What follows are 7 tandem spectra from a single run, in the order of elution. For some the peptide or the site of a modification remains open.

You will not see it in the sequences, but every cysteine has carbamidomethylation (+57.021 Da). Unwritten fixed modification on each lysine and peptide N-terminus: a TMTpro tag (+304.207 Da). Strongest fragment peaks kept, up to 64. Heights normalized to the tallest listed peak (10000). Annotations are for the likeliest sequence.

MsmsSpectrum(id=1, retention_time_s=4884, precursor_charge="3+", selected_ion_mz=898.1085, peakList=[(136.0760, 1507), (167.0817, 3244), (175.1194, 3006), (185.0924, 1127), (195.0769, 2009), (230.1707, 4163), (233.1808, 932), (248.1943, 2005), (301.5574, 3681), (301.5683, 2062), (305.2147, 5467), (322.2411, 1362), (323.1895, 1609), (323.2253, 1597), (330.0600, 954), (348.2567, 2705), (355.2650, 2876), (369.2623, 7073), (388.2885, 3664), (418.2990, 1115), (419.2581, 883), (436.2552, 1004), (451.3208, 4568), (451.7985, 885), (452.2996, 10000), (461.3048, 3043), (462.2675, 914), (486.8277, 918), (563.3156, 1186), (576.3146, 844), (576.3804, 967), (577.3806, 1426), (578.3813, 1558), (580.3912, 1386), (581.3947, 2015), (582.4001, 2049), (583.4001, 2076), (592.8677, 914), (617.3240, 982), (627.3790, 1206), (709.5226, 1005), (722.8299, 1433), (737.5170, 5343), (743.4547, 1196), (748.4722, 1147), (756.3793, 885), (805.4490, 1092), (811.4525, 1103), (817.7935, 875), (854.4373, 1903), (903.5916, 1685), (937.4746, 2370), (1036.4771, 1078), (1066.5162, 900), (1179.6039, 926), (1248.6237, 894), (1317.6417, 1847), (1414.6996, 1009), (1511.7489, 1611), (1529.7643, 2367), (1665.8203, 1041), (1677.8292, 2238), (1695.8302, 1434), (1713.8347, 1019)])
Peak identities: 175.12 is y1 +R, 462.27 is y4 +LSS, 563.32 is y5 +T, 854.44 is y7 +YQ, 737.52 is b1 +K, 369.26 is b1++, 937.47 is y8-CH4SO, 1066.52 is y9-CH4SO, 1179.60 is y10-CH4SO, 903.59 is b3-H3PO4, 452.30 is b3-H3PO4++, 592.87 is b6-H3PO4++, 709.52 is a1, 136.08 is immonium Y, 305.21 is cleaved tag
Putative peptide: KPS[+79.9663]PPSS[+79.9663]LEM[+15.9949]YQTLSSR
Estimated confidence: 75%
Runners-up: KPSPPS[+79.9663]S[+79.9663]LEM[+15.9949]YQTLSSR (5%); KPS[+79.9663]PPS[+79.9663]SLEM[+15.9949]YQTLSSR (5%)
Positional isomers that this scan does not fully resolve.
Protein's organism: Mus musculus

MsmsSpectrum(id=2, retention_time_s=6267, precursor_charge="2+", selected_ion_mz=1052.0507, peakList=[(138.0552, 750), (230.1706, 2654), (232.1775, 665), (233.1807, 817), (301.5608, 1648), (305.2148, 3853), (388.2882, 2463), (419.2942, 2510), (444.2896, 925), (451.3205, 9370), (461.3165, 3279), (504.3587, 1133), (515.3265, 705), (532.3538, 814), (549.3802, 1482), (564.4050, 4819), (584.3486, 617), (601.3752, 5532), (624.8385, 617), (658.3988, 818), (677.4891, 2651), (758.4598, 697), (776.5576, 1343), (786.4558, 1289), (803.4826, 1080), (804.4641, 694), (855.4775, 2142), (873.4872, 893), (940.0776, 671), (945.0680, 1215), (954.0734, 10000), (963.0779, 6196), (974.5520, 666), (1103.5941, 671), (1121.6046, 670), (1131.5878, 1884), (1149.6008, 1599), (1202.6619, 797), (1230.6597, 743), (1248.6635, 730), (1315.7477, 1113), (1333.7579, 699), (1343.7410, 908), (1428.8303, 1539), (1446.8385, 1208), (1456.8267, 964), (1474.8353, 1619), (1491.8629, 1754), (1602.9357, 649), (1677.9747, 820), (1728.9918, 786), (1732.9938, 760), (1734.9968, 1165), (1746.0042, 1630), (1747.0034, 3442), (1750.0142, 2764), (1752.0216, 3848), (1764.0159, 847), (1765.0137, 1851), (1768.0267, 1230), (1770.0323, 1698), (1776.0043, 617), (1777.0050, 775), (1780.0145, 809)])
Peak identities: 451.32 is y1 +K, 564.41 is y2 +L, 677.49 is y3 +I, 776.56 is y4 +V, 461.32 is b1 +R, 532.35 is b2 +A, 515.33 is b2-NH3, 601.38 is b3-H3PO4, 658.40 is b4-H3PO4, 786.46 is b5-H3PO4, 504.36 is a2, 305.21 is cleaved tag
Putative peptide: RAS[+79.9663]GQS[+79.9663]FEVILK
Estimated confidence: 99%
Formula: C75[13C]14H151N19[15N]4O30P2
Precursor error: +2.1 ppm
Bond coverage: 6 of 11
Protein's organism: Mus musculus

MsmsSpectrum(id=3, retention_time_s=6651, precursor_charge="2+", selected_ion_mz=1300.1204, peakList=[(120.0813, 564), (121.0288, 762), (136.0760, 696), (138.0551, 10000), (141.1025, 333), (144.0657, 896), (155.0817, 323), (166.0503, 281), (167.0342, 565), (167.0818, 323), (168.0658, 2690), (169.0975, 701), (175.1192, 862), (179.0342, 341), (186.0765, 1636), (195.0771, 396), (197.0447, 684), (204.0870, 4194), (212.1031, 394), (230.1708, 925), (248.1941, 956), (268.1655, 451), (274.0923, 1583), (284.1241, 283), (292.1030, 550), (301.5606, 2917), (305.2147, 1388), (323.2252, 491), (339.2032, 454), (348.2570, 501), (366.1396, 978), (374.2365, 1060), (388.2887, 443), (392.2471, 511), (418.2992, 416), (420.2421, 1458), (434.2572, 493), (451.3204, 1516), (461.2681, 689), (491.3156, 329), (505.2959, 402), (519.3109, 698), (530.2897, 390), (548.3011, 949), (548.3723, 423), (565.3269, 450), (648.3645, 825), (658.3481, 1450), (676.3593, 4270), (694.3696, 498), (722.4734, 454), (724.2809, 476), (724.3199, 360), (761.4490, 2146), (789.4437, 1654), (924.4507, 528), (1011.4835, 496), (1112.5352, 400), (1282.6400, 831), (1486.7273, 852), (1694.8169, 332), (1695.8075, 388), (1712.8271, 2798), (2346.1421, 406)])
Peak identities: 175.12 is y1 +R, 924.45 is y9, 1011.48 is y10 +S, 1112.54 is y11 +T, 1282.64 is y13 +GL, 1486.73 is y15 +GF, 1712.83 is y17 +PE, 392.25 is b1 +S, 1694.82 is y17-H2O, 1695.81 is y17-NH3, 461.27 is b2-H3PO4, 548.30 is b3-H3PO4, 676.36 is b4-H3PO4, 789.44 is b5-H3PO4, 284.12 is int(PEG), 339.20 is int(QIP), 120.08 is immonium F, 136.08 is immonium Y, 305.21 is cleaved tag
Putative peptide: SS[+79.9663]SQIPEGFGLTSGGSNYSLAR
Estimated confidence: 40%
Runners-up: SSS[+79.9663]QIPEGFGLTSGGSNYSLAR (35%); S[+79.9663]SSQIPEGFGLTSGGSNYSLAR (20%)
Positional isomers that this scan does not fully resolve.
Protein's organism: Mus musculus

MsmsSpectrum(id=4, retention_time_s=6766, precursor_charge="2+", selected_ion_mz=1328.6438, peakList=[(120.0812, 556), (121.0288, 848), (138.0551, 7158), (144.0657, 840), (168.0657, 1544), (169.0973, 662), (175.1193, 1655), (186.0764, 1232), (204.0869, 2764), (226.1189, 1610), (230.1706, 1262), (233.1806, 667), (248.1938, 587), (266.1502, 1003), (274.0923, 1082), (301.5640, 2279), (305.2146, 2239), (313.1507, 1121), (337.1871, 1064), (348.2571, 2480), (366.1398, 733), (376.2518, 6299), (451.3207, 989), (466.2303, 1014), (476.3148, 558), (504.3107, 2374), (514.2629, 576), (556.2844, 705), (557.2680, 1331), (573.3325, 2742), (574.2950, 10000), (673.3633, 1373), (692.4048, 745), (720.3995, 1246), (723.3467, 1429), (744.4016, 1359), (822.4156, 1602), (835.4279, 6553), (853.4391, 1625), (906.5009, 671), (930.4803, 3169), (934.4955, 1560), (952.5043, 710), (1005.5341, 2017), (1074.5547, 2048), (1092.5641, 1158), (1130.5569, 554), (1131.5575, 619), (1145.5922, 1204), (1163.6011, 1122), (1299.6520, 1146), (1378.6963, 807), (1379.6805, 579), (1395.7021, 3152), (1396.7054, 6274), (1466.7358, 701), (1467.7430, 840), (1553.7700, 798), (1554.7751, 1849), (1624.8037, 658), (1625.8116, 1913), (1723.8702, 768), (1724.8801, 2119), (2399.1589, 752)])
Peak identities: 175.12 is y1 +R, 574.30 is y5, 673.36 is y6 +V, 744.40 is y7 +A, 930.48 is y8 +W, 1130.56 is y10 +AE, 1395.70 is y13 +PPA, 1466.74 is y14 +A, 1553.77 is y15 +S, 1624.80 is y16 +A, 1723.87 is y17 +V, 376.25 is b1 +A, 504.31 is b2 +Q, 556.28 is y5-H2O, 557.27 is y5-NH3, 853.44 is y17-H2O++, 573.33 is b3-H3PO4, 720.40 is b4-H3PO4, 835.43 is b5-H3PO4, 934.50 is b6-H3PO4, 1005.53 is b7-H3PO4, 1092.56 is b8-H3PO4, 1163.60 is b9-H3PO4, 348.26 is a1, 476.31 is a2, 169.10 is int(AP), 226.12 is int(PQ), 266.15 is int(APP), 313.15 is int(PQS), 337.19 is int(APPA), 466.23 is int(PPAAE), 120.08 is immonium F, 305.21 is cleaved tag, 1131.56 is y10 isotope, 1467.74 is y14 isotope
Putative peptide: AQS[+79.9663]FDVASAPPAAEWAVPQSSR
Estimated confidence: 99%
Formula: C108[13C]7H176N29[15N]2O39P
Precursor error: +2.8 ppm
Bond coverage: 13 of 21
Protein's organism: Mus musculus

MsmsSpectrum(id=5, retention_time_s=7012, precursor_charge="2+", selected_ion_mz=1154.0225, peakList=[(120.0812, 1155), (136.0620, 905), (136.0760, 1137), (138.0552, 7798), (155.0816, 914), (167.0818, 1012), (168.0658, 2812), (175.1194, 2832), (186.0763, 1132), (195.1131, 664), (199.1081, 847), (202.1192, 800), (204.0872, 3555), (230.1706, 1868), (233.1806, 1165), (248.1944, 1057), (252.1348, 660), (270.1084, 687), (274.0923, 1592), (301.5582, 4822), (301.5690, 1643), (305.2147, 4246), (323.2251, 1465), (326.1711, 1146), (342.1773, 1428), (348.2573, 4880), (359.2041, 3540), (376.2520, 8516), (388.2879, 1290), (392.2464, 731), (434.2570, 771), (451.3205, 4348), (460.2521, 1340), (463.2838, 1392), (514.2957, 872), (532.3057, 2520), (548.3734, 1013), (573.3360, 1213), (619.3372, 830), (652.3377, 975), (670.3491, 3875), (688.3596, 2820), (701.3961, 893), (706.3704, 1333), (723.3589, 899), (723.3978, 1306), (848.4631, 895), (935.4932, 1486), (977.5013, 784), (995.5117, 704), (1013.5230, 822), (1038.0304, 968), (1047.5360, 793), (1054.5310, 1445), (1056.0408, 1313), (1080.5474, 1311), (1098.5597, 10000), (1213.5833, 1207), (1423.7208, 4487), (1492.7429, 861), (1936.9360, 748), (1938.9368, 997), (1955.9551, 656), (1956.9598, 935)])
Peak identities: 175.12 is y1 +R, 359.20 is y3 +PS, 460.25 is y4 +T, 573.34 is y5 +L, 701.40 is y6 +Q, 848.46 is y7 +F, 935.49 is y8 +S, 1098.56 is y9 +Y, 1213.58 is y10 +D, 1423.72 is y12 +PL, 376.25 is b1 +A, 463.28 is b2 +S, 342.18 is y3-NH3, 1080.55 is y9-H2O, 1492.74 is y13-H3PO4, 532.31 is b3-H3PO4, 619.34 is b4-H3PO4, 348.26 is a1, 199.11 is int(TP), 326.17 is int(PLD), 120.08 is immonium F, 136.08 is immonium Y, 305.21 is cleaved tag
Putative peptide: ASS[+79.9663]SS[+79.9663]PLDYSFQLTPSR
Estimated confidence: 50%
Runners-up: ASSS[+79.9663]S[+79.9663]PLDYSFQLTPSR (45%)
Positional isomers that this scan does not fully resolve.
Protein's organism: Mus musculus

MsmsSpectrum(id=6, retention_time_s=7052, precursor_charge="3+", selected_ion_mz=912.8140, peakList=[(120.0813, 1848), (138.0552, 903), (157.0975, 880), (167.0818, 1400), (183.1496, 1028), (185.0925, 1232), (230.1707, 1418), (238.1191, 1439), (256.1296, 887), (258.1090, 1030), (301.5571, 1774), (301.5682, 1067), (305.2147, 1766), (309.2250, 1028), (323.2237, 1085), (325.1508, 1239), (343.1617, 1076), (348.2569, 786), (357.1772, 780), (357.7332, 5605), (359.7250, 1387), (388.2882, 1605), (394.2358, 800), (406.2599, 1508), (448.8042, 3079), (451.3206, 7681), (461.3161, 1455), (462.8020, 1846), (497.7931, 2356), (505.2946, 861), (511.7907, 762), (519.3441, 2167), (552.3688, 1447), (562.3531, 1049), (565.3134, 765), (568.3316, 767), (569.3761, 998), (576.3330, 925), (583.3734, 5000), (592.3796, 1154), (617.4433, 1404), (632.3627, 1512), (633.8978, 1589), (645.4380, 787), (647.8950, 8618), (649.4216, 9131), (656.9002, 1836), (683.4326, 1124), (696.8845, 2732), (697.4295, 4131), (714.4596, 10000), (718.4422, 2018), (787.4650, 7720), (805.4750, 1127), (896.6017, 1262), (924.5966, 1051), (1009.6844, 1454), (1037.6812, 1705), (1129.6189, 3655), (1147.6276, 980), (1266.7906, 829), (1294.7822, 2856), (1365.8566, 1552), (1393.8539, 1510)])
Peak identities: 451.32 is y1 +K, 552.37 is y2 +T, 649.42 is y3 +P, 461.32 is b1 +R, 645.44 is b3 +AL, 323.22 is b3++, 511.79 is b6++ +S[+79.9663]PL, 568.33 is b7++ +L, 632.36 is b8++ +Q, 696.88 is b9++ +E, 718.44 is y4-H3PO4, 359.73 is y4-H3PO4++, 805.48 is y5-H3PO4, 1147.63 is y9-H3PO4, 714.46 is b4-H3PO4, 357.73 is b4-H3PO4++, 406.26 is b5-H3PO4++, 924.60 is b6-H3PO4, 462.80 is b6-H3PO4++, 1037.68 is b7-H3PO4, 519.34 is b7-H3PO4++, 583.37 is b8-H3PO4++, 1294.78 is b9-H3PO4, 647.90 is b9-H3PO4++, 1393.85 is b10-H3PO4, 697.43 is b10-H3PO4++, 617.44 is a3, 157.10 is int(PS-CO), 167.08 is int(PS-H2O), 185.09 is int(PS), 238.12 is int(PSA-H2O), 256.13 is int(PSA), 258.11 is int(QE), 343.16 is int(PSAS), 357.18 is int(QEV), 305.21 is cleaved tag
Putative peptide: RALS[+79.9663]PLLQEVPSASSS[+79.9663]PTK
Estimated confidence: 95%
Formula: C101[13C]14H198N26[15N]4O41P2
Precursor error: +1.6 ppm
Bond coverage: 9 of 18
Protein's organism: Mus musculus

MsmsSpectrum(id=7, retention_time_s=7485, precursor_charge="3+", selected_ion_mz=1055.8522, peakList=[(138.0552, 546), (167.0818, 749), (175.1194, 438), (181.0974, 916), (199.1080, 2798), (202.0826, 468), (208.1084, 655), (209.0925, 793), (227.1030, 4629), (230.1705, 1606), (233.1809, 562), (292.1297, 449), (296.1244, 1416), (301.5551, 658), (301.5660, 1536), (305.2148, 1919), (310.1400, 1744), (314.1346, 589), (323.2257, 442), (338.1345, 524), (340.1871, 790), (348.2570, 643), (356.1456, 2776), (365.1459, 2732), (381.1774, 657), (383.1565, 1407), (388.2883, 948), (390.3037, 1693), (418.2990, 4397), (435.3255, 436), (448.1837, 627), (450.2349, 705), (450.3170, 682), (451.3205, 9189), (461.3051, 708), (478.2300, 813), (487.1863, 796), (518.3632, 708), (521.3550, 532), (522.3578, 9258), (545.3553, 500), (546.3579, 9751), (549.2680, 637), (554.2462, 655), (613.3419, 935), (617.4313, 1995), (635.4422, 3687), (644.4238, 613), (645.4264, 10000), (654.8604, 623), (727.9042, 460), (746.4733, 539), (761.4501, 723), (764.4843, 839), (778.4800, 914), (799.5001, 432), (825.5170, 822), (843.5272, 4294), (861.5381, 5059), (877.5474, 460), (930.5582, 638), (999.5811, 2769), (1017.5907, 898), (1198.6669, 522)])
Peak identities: 451.32 is y1 +K, 522.36 is y2 +A, 635.44 is y3 +L, 764.48 is y4 +E, 861.54 is y5 +P, 418.30 is b1 +L, 546.36 is b2 +Q, 645.43 is b3 +V, 843.53 is b5 +PT, 1198.67 is b8 +PEE, 746.47 is y4-H2O, 930.56 is y6-H3PO4, 1017.59 is y7-H3PO4, 825.52 is b5-H2O, 390.30 is a1, 518.36 is a2, 617.43 is a3, 181.10 is int(PT-H2O), 199.11 is int(PT), 202.08 is int(SN), 209.09 is int(PE-H2O), 227.10 is int(PE), 296.12 is int(PES-H2O), 314.13 is int(PES), 338.13 is int(PEE-H2O), 340.19 is int(PEL), 356.15 is int(PEE), 487.19 is int(PEEM), 554.25 is int(PTPEE), 305.21 is cleaved tag
Putative peptide: LQVPTPEEMSNLT[+79.9663]PESS[+79.9663]PELAK
Estimated confidence: 65%
Runners-up: LQVPTPEEMS[+79.9663]NLTPESS[+79.9663]PELAK (20%); another sequence or form (15%)
Positional isomers that this scan does not fully resolve.
Protein's organism: Mus musculus

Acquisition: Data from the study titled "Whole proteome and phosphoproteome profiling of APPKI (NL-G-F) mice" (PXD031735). The sample is from Mus musculus. Experimental condition: material: brain. Proteins were proteolysed with trypsin. Instrument and fragmentation method: Q Exactive HF, HCD.